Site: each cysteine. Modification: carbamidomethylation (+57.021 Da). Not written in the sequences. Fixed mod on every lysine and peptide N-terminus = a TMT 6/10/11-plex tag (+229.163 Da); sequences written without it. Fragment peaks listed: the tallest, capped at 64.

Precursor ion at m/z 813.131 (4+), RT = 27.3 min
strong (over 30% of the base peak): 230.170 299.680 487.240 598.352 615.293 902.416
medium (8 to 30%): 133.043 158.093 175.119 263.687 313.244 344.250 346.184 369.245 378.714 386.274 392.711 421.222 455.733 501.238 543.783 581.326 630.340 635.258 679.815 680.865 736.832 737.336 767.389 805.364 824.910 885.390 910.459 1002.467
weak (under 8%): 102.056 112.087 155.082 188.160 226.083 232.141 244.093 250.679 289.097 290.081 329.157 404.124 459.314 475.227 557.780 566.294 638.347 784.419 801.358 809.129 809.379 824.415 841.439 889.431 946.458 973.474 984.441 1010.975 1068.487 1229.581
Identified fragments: 175.12 [y1], 232.14 [y2], 346.18 [y3], 475.23 [y4], 635.26 [y5], 805.36 [y7], 902.42 [y8], 630.34 [y9^2], 680.87 [y10^2], 824.91 [y12^2], 889.43 [y13^2], 946.46 [y14^2], 1010.98 [y15^2], 1068.49 [y16^2], 386.27 [b1], 598.35 [b3], 299.68 [b3^2], 784.42 [b5], 392.71 [b5^2], 841.44 [b6], 421.22 [b6^2], 501.24 [b7^2], 557.78 [b8^2], 1229.58 [b9], 615.29 [b9^2], 679.82 [b10^2], 736.83 [b11^2], 801.36 [b12^2], 158.09 [y1-17], 329.16 [y3-17], 885.39 [y8-17], 1002.47 [y15-17^2], 581.33 [b3-17], 638.35 [b4-17], 767.39 [b5-17], 824.42 [b6-17], 984.44 [b7-17], 155.08 [internal-PG], 226.08 [internal-EN-18], 244.09 [internal-EN], 289.10 [internal-CQ], 290.08 [internal-EC], 404.12 [internal-NEC], 459.31 [internal-TK], 102.06 [E immonium], 112.09 [R-17 immonium], 133.04 [C(cam) immonium], 230.17 [cleaved tag], 737.34 [b11^2 isotope]
Proposed peptide: RPDGEGCIDENECQTKPGICENGR
Confidence: very strong, 99%
Monoisotopic mass: 3248.5014 Da | Matched intensity: 80% | From protein: Fibrillin-1 (Fbn1, Q61554) | Position in protein: 2285-2308 | Taxon: Mus musculus | Order taken from the database: P2-D3, G4-E5, C13-Q14, G18-I19

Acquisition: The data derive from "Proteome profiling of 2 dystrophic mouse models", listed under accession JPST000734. Source species: Mus musculus. The sample: strain: C57BL/6 background; material: tibialis anterior muscle; health: mixed: healthy and Duchenne muscular dystrophy models; time: 16 weeks of age; multiplexed genotypes: wild type, mdx, mdx52 (3 mice each); fraction: IEF fraction 41. Enzyme: trypsin. Tandem mass spectra were obtained on Q Exactive by means of HCD fragmentation.